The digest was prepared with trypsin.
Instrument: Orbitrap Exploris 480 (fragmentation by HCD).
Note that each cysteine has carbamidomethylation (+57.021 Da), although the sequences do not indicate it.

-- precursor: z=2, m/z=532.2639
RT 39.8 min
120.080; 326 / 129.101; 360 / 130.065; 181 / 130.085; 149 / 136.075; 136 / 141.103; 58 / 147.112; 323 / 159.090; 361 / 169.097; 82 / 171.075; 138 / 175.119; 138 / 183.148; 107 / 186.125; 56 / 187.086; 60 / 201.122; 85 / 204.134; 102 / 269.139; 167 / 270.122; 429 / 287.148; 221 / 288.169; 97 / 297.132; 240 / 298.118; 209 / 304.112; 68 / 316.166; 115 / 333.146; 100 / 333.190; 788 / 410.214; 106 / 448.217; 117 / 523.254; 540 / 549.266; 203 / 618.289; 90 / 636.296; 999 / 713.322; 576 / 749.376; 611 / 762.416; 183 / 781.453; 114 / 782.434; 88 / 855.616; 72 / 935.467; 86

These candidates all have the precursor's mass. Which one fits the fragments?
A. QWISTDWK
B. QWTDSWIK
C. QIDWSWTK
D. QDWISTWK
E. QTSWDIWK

Answer: A
b and y ion matches: 7 for A, 3 for B, 2 for C, 3 for D and 3 for E.

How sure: 99%
Explained peaks: 147.112 = y1, 333.190 = y2, 448.217 = y3, 549.266 = y4, 636.296 = y5, 749.376 = y6, 935.467 = y7, 129.101 = y1-H2O, 130.085 = y1-NH3, 316.166 = y2-NH3, 618.289 = y5-H2O, 297.132 = b2-H2O, 298.118 = b2-NH3, 410.214 = b3-H2O, 713.322 = b6-H2O, 287.148 = a2, 523.254 = precursor-H2O++, 201.122 = IS internal, 304.112 = STD internal, 159.090 = immonium W